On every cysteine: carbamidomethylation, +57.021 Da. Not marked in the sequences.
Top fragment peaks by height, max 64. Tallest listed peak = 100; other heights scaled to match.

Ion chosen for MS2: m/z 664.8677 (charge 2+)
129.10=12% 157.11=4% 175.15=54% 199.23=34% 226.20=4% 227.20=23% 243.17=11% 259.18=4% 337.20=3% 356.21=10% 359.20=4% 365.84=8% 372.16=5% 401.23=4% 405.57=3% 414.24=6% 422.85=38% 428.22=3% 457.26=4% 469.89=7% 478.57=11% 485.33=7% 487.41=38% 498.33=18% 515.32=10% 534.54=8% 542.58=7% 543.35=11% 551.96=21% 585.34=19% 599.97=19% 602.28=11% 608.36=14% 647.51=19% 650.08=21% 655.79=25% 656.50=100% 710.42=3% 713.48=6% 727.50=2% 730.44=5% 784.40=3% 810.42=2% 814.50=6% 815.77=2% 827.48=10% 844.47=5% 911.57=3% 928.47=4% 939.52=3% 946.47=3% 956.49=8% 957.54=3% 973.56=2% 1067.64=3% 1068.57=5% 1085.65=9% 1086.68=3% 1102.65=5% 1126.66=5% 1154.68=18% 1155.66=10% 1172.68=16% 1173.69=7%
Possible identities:
1. LLEENKSPSRR, 0.99
Modified residues: none | Formula: C55H97N19O19 | Calculated mass: 1327.7208 Da | Mass error: +0.0 ppm | Bond coverage: 9 of 10 | Protein match: Isocitrate dehydrogenase [NADP] (MSMEG_1654, A0QSZ3) | Position in protein: 643-653 | Measured neutral mass: 1327.721 Da | Order not fixed by the main ion series: S9-R10
Fragment assignments: 175.15 is y1, 515.32 is y4, 602.28 is y5, 730.44 is y6, 365.84 is y6^2+, 844.47 is y7, 422.85 is y7^2+, 973.56 is y8, 487.41 is y8^2+, 1102.65 is y9, 551.96 is y9^2+, 608.36 is y10^2+, 227.20 is b2, 356.21 is b3, 485.33 is b4, 727.50 is b6, 814.50 is b7, 911.57 is b8, 1154.68 is b10, 157.11 is y1-H2O, 401.23 is y3-NH3, 498.33 is y4-NH3, 585.34 is y5-NH3, 713.48 is y6-NH3, 827.48 is y7-NH3, 956.49 is y8-NH3, 1085.65 is y9-NH3, 710.42 is b6-NH3, 199.23 is a2, 457.26 is a4, 1126.66 is a10, 655.79 is precursor-H2O^2+, 957.54 is y8-NH3 13C, 1086.68 is y9-NH3 13C, 1155.66 is b10 13C

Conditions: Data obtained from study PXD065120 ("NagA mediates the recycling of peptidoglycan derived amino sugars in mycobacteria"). Derived from Mycolicibacterium smegmatis. The sample: material: whole cells; medium: Middlebrook 7H9; time: mid-exponential phase (OD600 0.8); genotype: nagA deletion mutant. The peptides result from digestion with trypsin. Measurements were performed with Orbitrap Fusion as the instrument. MS2 resolution: low (0.5 m/z tolerance).